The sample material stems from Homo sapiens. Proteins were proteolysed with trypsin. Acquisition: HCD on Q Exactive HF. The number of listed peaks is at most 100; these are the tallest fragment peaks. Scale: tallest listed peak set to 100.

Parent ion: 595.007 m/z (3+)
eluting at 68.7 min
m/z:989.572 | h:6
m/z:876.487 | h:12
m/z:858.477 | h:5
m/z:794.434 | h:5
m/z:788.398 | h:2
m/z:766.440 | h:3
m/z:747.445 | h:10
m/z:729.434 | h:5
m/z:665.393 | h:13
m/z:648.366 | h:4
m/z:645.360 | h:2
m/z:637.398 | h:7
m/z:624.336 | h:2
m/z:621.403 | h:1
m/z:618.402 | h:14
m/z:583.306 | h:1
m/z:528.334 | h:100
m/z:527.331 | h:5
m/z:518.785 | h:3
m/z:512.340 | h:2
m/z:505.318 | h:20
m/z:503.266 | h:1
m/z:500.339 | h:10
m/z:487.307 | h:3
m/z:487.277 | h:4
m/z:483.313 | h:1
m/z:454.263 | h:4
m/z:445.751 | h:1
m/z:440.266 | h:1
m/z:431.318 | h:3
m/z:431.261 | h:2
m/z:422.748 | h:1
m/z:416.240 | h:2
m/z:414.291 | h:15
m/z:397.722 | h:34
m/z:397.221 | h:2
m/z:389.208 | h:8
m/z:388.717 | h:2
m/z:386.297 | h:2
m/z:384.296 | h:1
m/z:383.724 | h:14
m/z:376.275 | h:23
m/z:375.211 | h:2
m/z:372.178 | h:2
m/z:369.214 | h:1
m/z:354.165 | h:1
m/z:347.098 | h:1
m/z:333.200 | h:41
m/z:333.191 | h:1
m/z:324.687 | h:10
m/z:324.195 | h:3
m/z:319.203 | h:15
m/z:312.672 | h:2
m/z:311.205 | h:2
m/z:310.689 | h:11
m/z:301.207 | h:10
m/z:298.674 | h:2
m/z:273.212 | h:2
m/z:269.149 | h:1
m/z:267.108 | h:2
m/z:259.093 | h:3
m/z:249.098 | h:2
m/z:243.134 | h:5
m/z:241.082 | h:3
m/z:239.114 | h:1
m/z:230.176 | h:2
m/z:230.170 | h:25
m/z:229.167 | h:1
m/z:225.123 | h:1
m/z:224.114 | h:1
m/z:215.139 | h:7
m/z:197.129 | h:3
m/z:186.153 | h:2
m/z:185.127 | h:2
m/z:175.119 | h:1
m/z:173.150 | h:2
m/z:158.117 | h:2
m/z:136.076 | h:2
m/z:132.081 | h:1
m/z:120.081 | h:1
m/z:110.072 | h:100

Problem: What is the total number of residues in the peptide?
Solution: 11 residues long.

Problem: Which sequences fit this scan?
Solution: (+229.16)-ALNHEIEELEK(+229.16)
Assignment confidence: confident

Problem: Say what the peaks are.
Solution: 376.28 y1, 505.32 y2, 618.40 y3, 747.45 y4, 876.49 y5, 989.57 y6, 301.21 b1, 414.29 b2, 528.33 b3, 665.39 b4, 333.20 b4^2+, 794.43 b5, 397.72 b5^2+, 454.26 b6^2+, 518.79 b7^2+, 583.31 b8^2+, 487.31 y2-18, 729.43 y4-18, 858.48 y5-18, 648.37 b4-17, 324.20 b4-18^2+, 324.69 b4-17^2+, 388.72 b5-18^2+, 389.21 b5-17^2+, 445.75 b6-17^2+, 273.21 a1, 386.30 a2, 500.34 a3, 637.40 a4, 766.44 a5, 215.14 int EI-28, 225.12 int EI-18, 239.11 int HE-28, 241.08 int EE-18, 243.13 int EI, 249.10 int HE-18, 259.09 int EE, 267.11 int HE, 354.17 int EIE-18, 372.18 int EIE, 110.07 imm(H), 230.17 intact tag

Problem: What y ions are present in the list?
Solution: y1, y2, y3, y4, y5 and y6.